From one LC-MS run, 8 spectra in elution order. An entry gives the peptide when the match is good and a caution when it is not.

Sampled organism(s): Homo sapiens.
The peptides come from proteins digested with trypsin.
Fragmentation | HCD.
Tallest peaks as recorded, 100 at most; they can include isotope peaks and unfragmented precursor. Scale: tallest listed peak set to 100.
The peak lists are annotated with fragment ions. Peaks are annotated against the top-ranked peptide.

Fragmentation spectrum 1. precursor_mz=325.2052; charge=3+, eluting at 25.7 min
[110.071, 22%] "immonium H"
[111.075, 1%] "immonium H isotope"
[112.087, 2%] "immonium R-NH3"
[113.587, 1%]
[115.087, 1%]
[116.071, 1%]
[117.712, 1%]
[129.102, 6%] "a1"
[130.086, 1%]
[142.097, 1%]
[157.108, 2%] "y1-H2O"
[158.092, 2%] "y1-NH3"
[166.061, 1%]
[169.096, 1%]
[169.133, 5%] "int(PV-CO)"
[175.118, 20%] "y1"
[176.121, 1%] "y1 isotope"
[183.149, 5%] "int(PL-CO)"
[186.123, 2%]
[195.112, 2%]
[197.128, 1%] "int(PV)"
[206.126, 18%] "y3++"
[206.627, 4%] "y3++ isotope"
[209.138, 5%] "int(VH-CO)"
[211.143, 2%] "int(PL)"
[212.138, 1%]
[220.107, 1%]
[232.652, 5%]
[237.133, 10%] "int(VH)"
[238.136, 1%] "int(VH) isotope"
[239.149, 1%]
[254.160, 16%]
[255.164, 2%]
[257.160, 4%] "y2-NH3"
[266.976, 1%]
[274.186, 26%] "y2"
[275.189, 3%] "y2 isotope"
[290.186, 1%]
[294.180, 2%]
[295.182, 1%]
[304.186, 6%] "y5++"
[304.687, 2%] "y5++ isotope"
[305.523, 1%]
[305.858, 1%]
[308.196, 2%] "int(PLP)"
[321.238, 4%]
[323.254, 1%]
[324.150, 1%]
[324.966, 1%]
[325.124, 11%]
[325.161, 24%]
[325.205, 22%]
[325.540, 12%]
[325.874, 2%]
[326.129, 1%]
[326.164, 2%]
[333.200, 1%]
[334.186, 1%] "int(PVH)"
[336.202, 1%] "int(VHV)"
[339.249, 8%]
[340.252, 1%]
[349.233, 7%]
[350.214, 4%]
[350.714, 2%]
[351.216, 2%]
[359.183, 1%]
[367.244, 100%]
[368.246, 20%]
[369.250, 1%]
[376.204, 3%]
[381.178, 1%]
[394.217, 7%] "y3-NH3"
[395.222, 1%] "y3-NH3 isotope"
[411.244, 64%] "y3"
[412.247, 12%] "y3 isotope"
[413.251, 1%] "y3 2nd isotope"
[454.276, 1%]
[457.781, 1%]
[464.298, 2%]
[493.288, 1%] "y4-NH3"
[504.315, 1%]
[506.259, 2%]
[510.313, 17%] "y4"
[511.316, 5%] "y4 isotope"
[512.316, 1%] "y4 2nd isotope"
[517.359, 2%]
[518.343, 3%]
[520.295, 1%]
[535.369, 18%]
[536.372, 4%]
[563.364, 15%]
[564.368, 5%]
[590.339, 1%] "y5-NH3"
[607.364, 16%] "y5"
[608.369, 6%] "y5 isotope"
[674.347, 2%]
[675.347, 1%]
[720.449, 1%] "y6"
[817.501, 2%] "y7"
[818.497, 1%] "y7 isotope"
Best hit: (+43.01)-LPLPVHVR (confidence 0.90)
PTMs: carbamylation on the N-terminus; Monoisotopic mass: 972.5869 Da; Precursor error: +7.1 ppm; Backbone bonds with an ion: 7 of 7; Protein match: TLC domain-containing protein 1 (TLCD1, Q96CP7)

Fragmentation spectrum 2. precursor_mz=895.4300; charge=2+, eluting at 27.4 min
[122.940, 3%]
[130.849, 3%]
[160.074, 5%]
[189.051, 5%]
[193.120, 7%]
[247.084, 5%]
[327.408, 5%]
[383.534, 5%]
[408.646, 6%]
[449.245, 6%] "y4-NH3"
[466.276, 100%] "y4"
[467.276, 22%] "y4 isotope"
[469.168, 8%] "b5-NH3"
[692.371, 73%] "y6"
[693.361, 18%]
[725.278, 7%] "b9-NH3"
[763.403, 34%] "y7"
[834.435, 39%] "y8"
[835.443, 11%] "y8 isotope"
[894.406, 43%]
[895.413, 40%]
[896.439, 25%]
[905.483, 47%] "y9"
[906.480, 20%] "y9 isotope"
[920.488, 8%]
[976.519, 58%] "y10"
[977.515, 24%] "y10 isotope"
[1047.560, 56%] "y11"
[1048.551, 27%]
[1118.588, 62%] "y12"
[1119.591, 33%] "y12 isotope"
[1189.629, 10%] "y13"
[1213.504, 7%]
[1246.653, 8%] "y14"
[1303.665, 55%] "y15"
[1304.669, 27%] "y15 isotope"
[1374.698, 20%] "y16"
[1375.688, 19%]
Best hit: GDNQAGGAAAAAAAPEPPPR with an M+1 precursor (confidence 0.80); GDN(+0.98)QAGGAAAAAAAPEPPPR (confidence 0.05)
Protein match: Insulin receptor substrate 4 (IRS4, O14654)

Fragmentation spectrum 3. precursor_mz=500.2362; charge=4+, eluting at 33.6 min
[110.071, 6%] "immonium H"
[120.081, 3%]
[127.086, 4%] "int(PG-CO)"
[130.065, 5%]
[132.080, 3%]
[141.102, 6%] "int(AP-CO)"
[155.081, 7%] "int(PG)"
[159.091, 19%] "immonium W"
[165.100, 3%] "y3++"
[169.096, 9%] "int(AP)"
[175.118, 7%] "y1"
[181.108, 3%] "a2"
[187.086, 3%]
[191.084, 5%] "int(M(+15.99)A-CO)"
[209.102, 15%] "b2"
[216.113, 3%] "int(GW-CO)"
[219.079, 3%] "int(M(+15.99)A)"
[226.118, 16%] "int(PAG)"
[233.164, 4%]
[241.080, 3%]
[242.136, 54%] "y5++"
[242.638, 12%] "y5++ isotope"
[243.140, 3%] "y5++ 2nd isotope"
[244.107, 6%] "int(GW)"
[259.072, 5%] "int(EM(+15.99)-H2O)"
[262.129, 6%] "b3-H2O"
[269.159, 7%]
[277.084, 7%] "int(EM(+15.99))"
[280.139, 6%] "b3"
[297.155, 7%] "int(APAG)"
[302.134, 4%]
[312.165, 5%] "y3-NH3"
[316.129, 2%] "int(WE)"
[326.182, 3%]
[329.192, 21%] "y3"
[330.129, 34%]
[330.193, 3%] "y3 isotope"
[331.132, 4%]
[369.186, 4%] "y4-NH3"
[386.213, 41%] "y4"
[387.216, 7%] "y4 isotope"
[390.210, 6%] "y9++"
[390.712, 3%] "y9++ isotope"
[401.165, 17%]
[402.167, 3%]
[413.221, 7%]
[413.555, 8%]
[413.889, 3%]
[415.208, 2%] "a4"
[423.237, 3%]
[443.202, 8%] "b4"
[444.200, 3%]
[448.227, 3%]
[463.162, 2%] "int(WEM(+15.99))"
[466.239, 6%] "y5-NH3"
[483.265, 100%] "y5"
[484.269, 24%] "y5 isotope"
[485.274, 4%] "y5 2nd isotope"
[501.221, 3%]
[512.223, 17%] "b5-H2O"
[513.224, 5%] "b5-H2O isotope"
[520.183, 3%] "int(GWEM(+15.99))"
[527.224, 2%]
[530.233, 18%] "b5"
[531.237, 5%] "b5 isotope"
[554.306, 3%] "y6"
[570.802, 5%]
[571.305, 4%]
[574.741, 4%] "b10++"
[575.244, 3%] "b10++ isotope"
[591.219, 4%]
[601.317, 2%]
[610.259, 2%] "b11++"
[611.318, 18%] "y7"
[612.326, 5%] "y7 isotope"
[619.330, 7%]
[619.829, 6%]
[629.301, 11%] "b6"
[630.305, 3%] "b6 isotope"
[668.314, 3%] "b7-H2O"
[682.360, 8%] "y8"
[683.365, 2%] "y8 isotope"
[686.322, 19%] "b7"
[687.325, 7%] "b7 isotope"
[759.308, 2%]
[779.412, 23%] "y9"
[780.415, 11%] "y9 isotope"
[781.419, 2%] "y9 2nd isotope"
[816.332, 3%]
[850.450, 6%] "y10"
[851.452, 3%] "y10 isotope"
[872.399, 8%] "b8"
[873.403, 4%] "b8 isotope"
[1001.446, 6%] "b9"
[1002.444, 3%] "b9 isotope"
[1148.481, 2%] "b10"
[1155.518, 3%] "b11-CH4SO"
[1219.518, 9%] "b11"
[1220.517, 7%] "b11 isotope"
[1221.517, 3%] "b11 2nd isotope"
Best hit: HAAYSVGWEM(+15.99)APAGAPGPGR (confidence 0.99)
PTMs: oxidation on M10; Monoisotopic mass: 1996.9214 Da; Precursor error: -2.8 ppm; Backbone bonds with an ion: 17 of 19; Protein match: Immunoglobulin superfamily member 8 (IGSF8, Q969P0)

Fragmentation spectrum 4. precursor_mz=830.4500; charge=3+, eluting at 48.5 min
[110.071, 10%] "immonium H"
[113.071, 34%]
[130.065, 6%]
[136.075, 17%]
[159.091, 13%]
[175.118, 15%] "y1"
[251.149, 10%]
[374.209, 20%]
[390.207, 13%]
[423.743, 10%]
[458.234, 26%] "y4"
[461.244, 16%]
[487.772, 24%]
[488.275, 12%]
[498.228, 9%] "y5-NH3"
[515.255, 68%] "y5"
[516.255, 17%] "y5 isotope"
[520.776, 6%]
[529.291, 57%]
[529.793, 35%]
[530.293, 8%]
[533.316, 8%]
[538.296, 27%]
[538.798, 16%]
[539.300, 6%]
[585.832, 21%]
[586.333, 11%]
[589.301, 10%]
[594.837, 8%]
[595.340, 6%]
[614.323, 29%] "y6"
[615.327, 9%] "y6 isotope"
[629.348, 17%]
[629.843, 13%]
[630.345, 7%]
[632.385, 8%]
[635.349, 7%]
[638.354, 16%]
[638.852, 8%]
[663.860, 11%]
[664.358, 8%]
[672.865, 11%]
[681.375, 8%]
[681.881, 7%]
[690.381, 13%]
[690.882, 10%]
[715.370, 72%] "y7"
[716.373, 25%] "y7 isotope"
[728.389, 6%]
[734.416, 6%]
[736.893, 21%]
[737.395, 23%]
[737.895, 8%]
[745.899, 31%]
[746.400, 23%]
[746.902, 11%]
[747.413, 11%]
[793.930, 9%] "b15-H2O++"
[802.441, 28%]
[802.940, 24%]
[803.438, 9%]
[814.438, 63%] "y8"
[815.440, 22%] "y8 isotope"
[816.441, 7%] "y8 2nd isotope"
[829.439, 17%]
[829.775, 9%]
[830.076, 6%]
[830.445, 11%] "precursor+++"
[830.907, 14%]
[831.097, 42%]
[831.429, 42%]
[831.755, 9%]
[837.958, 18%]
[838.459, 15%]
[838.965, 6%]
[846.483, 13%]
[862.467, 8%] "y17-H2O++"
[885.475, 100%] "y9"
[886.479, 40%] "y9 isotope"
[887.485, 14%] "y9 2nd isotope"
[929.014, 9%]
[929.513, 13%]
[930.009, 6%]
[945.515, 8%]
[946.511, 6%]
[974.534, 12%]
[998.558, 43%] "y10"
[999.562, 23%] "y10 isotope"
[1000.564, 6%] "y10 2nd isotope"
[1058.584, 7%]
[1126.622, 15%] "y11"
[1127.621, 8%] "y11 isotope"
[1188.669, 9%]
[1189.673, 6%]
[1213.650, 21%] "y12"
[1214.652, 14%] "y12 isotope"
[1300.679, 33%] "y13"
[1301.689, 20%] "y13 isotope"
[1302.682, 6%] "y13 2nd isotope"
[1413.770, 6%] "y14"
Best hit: (+42.01)-AVLAHVDVQTLSSQLAVTVGPGER (confidence 0.99)
PTMs: acetylation on the N-terminus; Monoisotopic mass: 2488.3286 Da; Precursor error: -0.2 ppm; Backbone bonds with an ion: 12 of 23; Protein match: Immunoglobulin superfamily member 8 (IGSF8, Q969P0)

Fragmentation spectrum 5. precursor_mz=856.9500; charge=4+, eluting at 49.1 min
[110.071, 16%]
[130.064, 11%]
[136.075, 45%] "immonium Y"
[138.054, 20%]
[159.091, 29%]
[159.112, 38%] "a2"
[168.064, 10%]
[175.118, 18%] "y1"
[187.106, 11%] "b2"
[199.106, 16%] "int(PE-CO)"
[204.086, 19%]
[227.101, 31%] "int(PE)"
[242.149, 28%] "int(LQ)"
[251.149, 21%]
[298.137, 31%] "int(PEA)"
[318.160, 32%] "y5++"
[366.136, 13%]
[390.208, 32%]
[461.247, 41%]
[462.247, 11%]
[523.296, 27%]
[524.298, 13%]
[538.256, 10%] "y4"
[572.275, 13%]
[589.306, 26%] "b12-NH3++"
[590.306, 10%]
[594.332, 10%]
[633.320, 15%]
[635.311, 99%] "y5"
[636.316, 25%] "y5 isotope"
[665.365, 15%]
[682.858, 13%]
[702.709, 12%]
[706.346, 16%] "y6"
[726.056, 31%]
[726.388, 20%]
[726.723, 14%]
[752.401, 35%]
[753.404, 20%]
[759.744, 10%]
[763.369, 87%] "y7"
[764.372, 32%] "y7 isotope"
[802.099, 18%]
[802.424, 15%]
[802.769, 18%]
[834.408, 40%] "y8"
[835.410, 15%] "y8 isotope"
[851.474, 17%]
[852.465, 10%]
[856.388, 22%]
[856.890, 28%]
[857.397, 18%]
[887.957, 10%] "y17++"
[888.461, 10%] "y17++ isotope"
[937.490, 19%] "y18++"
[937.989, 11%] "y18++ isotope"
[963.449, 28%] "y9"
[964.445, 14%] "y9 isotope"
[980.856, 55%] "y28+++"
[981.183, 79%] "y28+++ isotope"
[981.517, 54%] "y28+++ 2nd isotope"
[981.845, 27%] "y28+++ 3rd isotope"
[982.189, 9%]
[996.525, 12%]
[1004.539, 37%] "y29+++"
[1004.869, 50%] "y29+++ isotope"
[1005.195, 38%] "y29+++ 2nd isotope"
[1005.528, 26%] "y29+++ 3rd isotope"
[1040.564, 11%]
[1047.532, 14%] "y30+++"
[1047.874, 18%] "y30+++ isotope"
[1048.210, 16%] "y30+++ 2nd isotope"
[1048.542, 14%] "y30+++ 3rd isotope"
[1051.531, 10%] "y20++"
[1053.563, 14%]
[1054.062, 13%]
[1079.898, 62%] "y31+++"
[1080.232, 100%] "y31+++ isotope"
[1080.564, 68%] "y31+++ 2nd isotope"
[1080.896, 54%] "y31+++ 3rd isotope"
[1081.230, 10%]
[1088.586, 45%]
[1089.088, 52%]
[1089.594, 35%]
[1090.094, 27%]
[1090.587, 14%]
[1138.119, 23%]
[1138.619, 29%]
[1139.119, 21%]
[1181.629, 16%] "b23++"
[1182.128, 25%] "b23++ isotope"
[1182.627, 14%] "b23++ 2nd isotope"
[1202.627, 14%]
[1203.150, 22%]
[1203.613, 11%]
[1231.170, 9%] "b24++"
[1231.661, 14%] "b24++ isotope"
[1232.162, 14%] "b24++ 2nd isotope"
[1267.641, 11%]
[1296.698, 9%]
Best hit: SVPEAPVGRSTLQEVVGIRSDLAVEAGAPYAER with an M+1 precursor (confidence 0.90)
PTMs: none; Monoisotopic mass: 3422.7794 Da; Backbone bonds with an ion: 15 of 32; Protein match: Immunoglobulin superfamily member 8 (IGSF8, Q969P0)

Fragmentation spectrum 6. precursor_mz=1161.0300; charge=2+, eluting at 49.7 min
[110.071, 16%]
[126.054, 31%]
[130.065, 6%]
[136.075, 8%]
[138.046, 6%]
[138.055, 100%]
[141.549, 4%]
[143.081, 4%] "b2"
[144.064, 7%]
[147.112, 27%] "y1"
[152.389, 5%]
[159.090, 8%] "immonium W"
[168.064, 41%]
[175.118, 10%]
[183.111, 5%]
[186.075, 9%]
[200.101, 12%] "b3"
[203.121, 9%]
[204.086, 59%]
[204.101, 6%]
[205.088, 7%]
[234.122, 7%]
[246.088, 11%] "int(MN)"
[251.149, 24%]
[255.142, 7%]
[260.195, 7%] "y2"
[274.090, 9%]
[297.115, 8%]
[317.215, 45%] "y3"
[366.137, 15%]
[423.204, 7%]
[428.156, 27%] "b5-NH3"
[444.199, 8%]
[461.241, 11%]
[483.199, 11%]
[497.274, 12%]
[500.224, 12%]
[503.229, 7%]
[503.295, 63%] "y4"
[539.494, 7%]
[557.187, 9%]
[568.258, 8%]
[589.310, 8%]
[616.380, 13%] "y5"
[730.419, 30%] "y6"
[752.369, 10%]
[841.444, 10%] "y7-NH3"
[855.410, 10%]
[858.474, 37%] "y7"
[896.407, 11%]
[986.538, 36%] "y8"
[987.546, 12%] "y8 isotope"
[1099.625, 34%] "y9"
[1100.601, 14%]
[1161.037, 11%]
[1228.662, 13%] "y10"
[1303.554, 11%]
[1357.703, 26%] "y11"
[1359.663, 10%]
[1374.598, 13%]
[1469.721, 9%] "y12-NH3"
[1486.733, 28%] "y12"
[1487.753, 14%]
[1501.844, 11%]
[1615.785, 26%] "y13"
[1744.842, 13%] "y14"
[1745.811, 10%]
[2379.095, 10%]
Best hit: AAGMNMEEEEELQQNLWGLK with an M+1 precursor (confidence 0.90)
PTMs: none; Monoisotopic mass: 2319.0511 Da; Backbone bonds with an ion: 16 of 19; Protein match: Translation initiation factor eIF2B subunit epsilon (EIF2B5, Q13144)

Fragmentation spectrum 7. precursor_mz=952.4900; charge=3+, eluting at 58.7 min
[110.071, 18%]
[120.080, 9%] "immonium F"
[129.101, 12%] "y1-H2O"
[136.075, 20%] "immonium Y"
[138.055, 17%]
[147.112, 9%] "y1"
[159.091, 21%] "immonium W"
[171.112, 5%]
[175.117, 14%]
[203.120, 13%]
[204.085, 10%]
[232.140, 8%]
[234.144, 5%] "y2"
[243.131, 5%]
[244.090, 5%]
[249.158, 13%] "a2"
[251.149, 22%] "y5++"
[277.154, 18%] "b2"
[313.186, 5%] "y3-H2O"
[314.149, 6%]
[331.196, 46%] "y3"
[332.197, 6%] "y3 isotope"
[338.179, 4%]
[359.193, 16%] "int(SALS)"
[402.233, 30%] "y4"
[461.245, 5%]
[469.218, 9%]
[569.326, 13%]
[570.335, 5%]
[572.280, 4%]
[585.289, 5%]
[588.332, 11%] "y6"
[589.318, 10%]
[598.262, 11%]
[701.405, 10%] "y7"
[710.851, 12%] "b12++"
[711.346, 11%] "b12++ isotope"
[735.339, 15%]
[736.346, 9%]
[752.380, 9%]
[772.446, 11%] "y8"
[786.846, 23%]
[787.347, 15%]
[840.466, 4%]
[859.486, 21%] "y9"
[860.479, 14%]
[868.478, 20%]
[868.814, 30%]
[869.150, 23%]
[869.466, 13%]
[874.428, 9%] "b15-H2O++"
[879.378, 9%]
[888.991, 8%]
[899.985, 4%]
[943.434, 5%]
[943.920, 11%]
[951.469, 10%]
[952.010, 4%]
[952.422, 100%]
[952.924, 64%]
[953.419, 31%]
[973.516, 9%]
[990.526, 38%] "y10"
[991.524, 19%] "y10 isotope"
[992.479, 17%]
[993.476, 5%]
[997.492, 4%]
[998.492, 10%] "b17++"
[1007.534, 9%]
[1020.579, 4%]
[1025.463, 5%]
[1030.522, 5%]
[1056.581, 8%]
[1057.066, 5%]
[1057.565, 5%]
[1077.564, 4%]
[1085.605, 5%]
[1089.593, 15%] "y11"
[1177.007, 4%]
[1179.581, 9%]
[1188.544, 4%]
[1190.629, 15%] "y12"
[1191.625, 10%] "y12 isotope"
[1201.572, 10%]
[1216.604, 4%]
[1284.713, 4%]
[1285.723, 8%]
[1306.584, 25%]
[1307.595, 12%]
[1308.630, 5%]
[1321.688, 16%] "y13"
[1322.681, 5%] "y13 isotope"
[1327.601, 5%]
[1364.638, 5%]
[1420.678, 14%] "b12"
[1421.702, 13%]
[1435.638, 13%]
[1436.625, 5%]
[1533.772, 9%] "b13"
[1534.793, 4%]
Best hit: IYFPIRDSWNAGIMTVMSALSVAPSK with an M+1 precursor (confidence 0.90)
PTMs: none; Monoisotopic mass: 2853.4557 Da; Backbone bonds with an ion: 15 of 25; Protein match: MICOS complex subunit MIC13 (MICOS13, Q5XKP0)

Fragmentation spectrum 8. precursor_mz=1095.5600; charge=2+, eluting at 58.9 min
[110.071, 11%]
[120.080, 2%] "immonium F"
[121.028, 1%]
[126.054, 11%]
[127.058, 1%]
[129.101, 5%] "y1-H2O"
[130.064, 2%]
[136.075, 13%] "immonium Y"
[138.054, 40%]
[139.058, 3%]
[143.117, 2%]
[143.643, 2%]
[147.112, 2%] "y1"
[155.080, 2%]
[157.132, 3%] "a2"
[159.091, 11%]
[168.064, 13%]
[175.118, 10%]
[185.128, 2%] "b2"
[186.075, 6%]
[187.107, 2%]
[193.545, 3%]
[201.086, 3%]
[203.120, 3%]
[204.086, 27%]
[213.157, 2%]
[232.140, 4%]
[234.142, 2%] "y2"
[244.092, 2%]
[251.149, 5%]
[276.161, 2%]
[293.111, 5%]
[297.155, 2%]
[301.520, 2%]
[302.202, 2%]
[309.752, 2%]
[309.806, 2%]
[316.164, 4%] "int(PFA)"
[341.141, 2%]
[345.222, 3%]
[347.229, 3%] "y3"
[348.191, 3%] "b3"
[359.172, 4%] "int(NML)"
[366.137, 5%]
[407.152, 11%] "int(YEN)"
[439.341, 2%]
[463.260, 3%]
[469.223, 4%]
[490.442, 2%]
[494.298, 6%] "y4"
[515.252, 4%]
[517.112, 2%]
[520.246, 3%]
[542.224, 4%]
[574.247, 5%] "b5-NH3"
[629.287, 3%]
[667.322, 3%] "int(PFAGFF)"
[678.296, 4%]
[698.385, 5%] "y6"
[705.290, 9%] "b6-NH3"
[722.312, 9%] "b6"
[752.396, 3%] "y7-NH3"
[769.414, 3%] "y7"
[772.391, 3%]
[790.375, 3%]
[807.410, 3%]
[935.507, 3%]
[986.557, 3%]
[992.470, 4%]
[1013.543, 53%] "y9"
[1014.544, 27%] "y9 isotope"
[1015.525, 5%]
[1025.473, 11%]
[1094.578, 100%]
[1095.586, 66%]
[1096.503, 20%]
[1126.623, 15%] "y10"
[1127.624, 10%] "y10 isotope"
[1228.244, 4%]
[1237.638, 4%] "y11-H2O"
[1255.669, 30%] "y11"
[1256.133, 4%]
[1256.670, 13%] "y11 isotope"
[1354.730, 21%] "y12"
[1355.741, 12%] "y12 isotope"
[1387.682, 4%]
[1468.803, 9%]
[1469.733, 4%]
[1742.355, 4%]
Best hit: ALYENMLVELPFAGFFLSK with an M+1 precursor (confidence 0.45); ALYEN(+0.98)MLVELPFAGFFLSK (confidence 0.40)
Deamidation and a 13C precursor both add about 1 Da.
Protein match: Ubiquitin-protein ligase E3C (UBE3C, Q15386)